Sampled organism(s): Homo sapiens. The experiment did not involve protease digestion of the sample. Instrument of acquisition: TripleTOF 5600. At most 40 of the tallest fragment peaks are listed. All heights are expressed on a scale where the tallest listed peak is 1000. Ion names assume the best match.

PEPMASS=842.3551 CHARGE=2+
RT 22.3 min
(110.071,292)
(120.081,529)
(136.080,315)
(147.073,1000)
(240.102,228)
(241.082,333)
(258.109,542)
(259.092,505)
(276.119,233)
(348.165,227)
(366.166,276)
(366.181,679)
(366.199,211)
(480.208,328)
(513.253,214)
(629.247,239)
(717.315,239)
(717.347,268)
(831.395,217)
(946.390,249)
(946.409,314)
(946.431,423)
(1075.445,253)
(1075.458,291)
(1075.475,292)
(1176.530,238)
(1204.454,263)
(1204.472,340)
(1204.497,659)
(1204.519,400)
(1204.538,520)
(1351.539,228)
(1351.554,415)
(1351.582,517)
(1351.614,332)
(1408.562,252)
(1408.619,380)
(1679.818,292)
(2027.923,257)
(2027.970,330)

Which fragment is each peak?
  276.119 y2+ +EQ
  480.208 y4+ +FG
  366.181 b3+ +IDH
  513.253 b4+ +F
  717.347 b6+ +GF
  831.395 b7+ +N
  946.409 b8+ +D
  1075.445 b9+ +E
  1204.497 b10+ +E
  1351.554 b11+ +F
  1408.562 b12+ +G
  258.109 y2-H2O+
  259.092 y2-NH3+
  348.165 b3-H2O+
  110.071 immonium H
  120.081 immonium F

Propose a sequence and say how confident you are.
IDHFGFNDEEFGEQ
Conf.: very strong, 99%

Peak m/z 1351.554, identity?
The signal at m/z 1351.554 is annotated b11+: the first 11 residues (IDHFGFNDEEF), charge 1+.